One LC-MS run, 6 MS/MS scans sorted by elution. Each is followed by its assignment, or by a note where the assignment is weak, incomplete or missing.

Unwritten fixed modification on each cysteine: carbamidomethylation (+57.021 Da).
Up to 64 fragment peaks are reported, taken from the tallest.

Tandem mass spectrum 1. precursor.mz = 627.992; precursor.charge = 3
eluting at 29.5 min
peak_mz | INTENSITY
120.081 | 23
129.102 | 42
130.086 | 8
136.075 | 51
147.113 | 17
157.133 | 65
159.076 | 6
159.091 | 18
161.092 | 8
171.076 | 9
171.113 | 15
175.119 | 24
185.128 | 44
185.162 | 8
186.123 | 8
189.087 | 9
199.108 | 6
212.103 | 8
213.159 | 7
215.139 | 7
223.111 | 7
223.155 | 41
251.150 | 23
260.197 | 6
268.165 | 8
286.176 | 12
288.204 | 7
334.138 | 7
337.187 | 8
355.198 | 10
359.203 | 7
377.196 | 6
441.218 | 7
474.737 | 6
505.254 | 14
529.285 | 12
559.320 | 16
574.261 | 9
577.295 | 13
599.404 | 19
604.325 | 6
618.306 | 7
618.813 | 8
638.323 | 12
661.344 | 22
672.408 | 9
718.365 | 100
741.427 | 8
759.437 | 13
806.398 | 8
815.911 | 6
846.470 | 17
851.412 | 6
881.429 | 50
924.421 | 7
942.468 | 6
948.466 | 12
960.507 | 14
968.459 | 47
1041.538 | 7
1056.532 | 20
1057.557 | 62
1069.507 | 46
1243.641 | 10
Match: HIDSGKWPNSSLTVSPR via the M+1 peak - high
Formula: C82H129N25O26
Explained intensity: 27%
Order taken from the database: H1-I2, D3-K6, T13-V14, S15-P16
Peak assignments: 159.091 [imm. W], 175.119 [y1], 223.155 [a2], 251.150 [b2], 359.203 [y3], 529.285 [y10(2+)], 559.320 [y5], 638.323 [b6], 672.408 [y6], 741.427 [y7-H2O], 759.437 [y7], 806.398 [b7-H2O], 815.911 [y15(2+)], 846.470 [y8], 960.507 [y9], 1057.557 [y10], 1243.641 [y11]

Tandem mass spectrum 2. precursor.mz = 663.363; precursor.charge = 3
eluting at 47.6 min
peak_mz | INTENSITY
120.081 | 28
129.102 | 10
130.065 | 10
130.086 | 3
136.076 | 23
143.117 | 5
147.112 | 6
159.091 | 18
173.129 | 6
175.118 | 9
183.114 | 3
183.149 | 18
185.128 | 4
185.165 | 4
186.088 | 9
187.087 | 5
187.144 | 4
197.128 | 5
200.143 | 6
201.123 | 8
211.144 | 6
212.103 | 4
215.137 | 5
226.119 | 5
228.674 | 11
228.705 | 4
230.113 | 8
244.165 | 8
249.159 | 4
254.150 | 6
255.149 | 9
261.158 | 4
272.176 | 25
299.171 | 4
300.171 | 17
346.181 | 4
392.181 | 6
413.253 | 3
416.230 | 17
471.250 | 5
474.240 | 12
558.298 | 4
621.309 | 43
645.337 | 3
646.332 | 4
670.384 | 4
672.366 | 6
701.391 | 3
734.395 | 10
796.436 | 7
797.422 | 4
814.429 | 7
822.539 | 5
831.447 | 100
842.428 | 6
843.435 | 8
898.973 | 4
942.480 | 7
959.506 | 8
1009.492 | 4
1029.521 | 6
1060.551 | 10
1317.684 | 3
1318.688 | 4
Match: WLLSAVGSLTQPIFQNGR via the M+1 peak - high
Formula: C91H143N25O25
Explained intensity: 67%
Order taken from the database: W1-L2, S4-V6, G7-L9, N16-G17
Peak assignments: 120.081 [imm. F], 159.091 [imm. W], 173.129 [internal LS-CO], 175.118 [y1], 183.114 [internal LS-H2O], 183.149 [internal PI-CO], 187.144 [internal LT-CO], 197.128 [internal LT-H2O], 201.123 [internal LS], 211.144 [internal PI], 212.103 [internal TQ-H2O], 215.137 [internal LT], 226.119 [internal QP], 230.113 [internal TQ], 261.158 [internal IF], 272.176 [a2], 300.171 [b2], 346.181 [y3], 413.253 [b3], 416.230 [y7(2+)], 474.240 [y4], 621.309 [y5], 670.384 [b6], 734.395 [y6], 796.436 [b8-H2O], 814.429 [y7-NH3], 831.447 [y7], 942.480 [y8-NH3], 959.506 [y8], 1060.551 [y9], 1317.684 [y12], 1318.688 [y12+i]

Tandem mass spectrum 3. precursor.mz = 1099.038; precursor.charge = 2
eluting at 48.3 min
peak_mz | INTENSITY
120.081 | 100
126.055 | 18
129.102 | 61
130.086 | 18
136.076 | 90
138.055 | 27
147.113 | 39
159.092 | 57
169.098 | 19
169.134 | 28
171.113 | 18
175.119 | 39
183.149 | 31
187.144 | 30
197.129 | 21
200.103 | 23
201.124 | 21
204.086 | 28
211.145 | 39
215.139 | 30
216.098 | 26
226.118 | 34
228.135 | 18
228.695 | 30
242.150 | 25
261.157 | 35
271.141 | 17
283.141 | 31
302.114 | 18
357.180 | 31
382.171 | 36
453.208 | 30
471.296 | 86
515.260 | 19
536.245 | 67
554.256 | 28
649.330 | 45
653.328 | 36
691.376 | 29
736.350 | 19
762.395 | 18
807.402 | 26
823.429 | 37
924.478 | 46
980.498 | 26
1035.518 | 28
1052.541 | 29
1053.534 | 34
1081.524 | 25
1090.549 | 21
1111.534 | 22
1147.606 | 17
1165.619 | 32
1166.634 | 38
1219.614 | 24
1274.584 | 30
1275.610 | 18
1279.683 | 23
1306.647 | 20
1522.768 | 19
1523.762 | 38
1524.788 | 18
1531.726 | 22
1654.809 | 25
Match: AGIDWMDELLQTGITQNYK via the M+1 peak - high
Formula: C97H150N24O32S
Explained intensity: 30%
Order taken from the database: A1-I3, W5-M6, D7-L9, G13-I14, T15-Y18
Peak assignments: 129.102 [y1-H2O], 130.086 [y1-NH3], 136.076 [imm. Y], 147.113 [y1], 159.092 [imm. W], 242.150 [b3], 357.180 [b4], 653.328 [y5], 823.429 [y7], 924.478 [y8], 1035.518 [y9-NH3], 1052.541 [y9], 1147.606 [y10-H2O], 1165.619 [y10], 1522.768 [y13], 1523.762 [y13+i]

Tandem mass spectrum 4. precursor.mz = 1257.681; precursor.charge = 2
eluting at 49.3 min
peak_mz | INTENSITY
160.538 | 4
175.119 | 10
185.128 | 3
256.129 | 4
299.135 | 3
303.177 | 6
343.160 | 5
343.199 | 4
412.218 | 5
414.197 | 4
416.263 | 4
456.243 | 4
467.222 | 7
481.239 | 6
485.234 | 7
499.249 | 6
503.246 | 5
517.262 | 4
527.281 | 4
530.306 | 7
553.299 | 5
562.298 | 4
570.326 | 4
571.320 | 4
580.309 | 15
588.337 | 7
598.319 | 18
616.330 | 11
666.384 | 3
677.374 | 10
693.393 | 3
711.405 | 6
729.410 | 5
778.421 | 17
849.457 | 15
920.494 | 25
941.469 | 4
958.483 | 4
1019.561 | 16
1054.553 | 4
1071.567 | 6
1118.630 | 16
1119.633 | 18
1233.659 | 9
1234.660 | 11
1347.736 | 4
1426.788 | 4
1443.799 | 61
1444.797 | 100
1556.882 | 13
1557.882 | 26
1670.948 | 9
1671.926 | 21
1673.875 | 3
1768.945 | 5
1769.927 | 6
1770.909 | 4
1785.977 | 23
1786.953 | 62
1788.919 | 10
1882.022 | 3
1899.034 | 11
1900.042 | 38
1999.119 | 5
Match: LAGTSSVINN[Deamidated]LPLDVVAATFNLQR - medium; alternatively LAGTSSVIN[Deamidated]NLPLDVVAATFNLQR - very low
The peaks do not settle the modification site.
Peak assignments, taking the likeliest candidate: 175.119 [y1], 185.128 [b2], 303.177 [y2], 343.160 [internal INN[Deamidated]], 343.199 [b4], 412.218 [b5-H2O], 416.263 [y3], 456.243 [internal INN[Deamidated]L], 499.249 [b6-H2O], 517.262 [b6], 530.306 [y4], 588.337 [a7], 598.319 [b7-H2O], 616.330 [b7], 677.374 [y5], 711.405 [b8-H2O], 729.410 [b8], 778.421 [y6], 849.457 [y7], 920.494 [y8], 958.483 [b10], 1019.561 [y9], 1071.567 [b11], 1118.630 [y10], 1119.633 [y10+i], 1233.659 [y11], 1234.660 [y11+i], 1443.799 [y13], 1444.797 [y13+i], 1556.882 [y14], 1882.022 [y17-NH3], 1899.034 [y17]

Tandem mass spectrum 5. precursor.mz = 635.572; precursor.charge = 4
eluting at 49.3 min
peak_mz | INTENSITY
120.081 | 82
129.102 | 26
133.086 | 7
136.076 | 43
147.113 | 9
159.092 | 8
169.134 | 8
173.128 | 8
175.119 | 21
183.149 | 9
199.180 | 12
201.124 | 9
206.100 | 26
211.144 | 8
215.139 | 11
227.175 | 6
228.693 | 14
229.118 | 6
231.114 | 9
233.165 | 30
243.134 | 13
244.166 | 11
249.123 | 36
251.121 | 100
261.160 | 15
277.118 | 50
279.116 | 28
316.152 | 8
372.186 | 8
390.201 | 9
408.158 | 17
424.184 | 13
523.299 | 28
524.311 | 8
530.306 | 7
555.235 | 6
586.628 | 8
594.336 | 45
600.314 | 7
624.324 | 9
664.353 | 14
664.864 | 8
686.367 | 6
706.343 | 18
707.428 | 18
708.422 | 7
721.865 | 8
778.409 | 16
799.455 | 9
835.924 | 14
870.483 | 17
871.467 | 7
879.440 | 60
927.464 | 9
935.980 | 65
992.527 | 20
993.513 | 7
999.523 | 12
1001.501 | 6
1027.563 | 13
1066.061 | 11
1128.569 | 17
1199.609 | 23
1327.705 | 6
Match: MFEFILSDLN[Deamidated]KAEEYLAGYKR via the M+1 peak - fairly high
Formula: C117H176N26O35S
Explained intensity: 77%
Order taken from the database: M1-F2, G18-K20
Peak assignments: 120.081 [imm. F], 136.076 [imm. Y], 173.128 [internal LS-CO], 175.119 [y1], 199.180 [internal IL-CO], 201.124 [internal LS], 227.175 [internal IL], 229.118 [internal DL], 233.165 [internal FI-CO], 249.123 [internal FE-CO], 251.121 [a2], 261.160 [internal FI], 277.118 [internal FE], 279.116 [b2], 316.152 [internal LSD], 390.201 [internal EFI], 408.158 [b3], 424.184 [internal FEF], 523.299 [y4], 586.628 [y15(3+)], 594.336 [y5], 600.314 [y10(2+)], 624.324 [y16(3+)], 664.353 [y11(2+)], 707.428 [y6], 721.865 [y12(2+)], 778.409 [y13(2+)], 835.924 [y14(2+)], 870.483 [y7], 879.440 [y15(2+)], 927.464 [y16-NH3(2+)], 935.980 [y16(2+)], 992.527 [y17(2+)], 999.523 [y8], 1066.061 [y18(2+)], 1128.569 [y9], 1199.609 [y10], 1327.705 [y11]

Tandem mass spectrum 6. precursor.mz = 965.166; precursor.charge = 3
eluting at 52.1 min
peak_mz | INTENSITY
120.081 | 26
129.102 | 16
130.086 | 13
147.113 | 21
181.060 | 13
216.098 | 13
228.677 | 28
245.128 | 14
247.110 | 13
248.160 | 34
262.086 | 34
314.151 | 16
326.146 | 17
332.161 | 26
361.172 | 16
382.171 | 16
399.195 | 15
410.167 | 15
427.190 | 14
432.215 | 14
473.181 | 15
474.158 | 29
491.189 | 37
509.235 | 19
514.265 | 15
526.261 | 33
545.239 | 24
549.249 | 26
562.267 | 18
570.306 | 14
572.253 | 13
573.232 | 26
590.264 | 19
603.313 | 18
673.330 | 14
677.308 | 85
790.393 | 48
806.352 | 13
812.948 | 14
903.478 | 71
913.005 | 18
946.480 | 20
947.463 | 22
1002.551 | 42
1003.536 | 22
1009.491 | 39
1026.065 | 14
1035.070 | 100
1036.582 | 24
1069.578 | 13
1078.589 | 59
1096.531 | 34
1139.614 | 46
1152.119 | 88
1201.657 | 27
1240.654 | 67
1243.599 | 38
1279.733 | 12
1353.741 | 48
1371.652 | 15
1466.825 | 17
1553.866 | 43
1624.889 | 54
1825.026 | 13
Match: AGTNM[Oxidation]VFSPFSIASLLTHVLLGAGDETK via the M+1 peak - high
Formula: C129H206N32O41S
Explained intensity: 75%
Order taken from the database: A1-M5, P9-F10, S11-I12, G22-A23, G24-E26
Peak assignments: 120.081 [imm. F], 129.102 [y1-H2O], 130.086 [y1-NH3], 147.113 [y1], 216.098 [internal TN], 245.128 [internal PF], 247.110 [internal M[Oxidation]V], 248.160 [y2], 262.086 [internal NM[Oxidation]], 314.151 [internal FSP-H2O], 326.146 [b4-H2O], 332.161 [internal FSP], 473.181 [b5-H2O], 491.189 [b5], 526.261 [b6-CH4SO], 549.249 [y5], 562.267 [a6], 570.306 [y11(2+)], 572.253 [b6-H2O], 573.232 [b6-NH3], 590.264 [b6], 603.313 [internal PFSIAS], 673.330 [b7-CH4SO], 677.308 [y7], 790.393 [y8], 806.352 [b8-H2O], 812.948 [y16(2+)], 903.478 [y9], 913.005 [y18(2+)], 1002.551 [y10], 1026.065 [y20-H2O(2+)], 1035.070 [y20(2+)], 1069.578 [y21-H2O(2+)], 1078.589 [y21(2+)], 1139.614 [y11], 1152.119 [y22(2+)], 1201.657 [y23(2+)], 1240.654 [y12], 1353.741 [y13], 1466.825 [y14], 1553.866 [y15], 1624.889 [y16], 1825.026 [y18]

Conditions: Protein cleavage by trypsin. MS2 spectra: HCD, acquired on Q Exactive HF.